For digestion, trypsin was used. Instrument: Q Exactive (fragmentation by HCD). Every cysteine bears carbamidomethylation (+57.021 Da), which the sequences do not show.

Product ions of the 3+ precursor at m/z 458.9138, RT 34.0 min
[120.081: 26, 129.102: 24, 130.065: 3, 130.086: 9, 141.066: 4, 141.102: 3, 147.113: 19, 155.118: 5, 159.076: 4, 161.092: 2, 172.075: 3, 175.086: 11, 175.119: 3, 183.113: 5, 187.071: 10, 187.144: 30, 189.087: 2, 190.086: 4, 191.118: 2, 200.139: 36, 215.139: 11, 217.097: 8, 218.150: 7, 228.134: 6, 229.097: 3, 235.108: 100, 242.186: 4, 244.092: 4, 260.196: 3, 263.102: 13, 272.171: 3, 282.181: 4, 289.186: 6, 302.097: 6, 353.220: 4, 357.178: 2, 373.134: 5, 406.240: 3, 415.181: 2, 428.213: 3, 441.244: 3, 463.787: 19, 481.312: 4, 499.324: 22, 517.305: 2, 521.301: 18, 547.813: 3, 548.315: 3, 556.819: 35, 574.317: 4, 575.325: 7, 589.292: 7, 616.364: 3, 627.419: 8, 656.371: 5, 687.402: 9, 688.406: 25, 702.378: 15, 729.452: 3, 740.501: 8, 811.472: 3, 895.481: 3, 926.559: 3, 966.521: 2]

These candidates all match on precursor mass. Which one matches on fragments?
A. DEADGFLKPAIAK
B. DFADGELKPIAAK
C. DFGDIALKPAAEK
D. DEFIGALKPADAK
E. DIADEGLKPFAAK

B fits best. b and y ions that find a matching peak: 5 for A, 11 for B, 3 for C, 2 for D and 4 for E.

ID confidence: confident
Peaks accounted for: 147.113 y1+, 218.150 y2+, 289.186 y3+, 499.324 y5+, 627.419 y6+, 740.501 y7+, 926.559 y9+, 463.787 y9++, 521.301 y10++, 556.819 y11++, 263.102 b2+, 129.102 y1-H2O+, 130.086 y1-NH3+, 200.139 y2-H2O+, 547.813 y11-H2O++, 235.108 a2+, 159.076 internal-AD-CO, 187.071 internal-AD, 242.186 internal-LK, 244.092 internal-ADG, 282.181 internal-PIA, 302.097 internal-DGE, 353.220 internal-PIAA, 373.134 internal-ADGE, 415.181 internal-DGEL, 120.081 F immonium, 548.315 y11-H2O++ isotope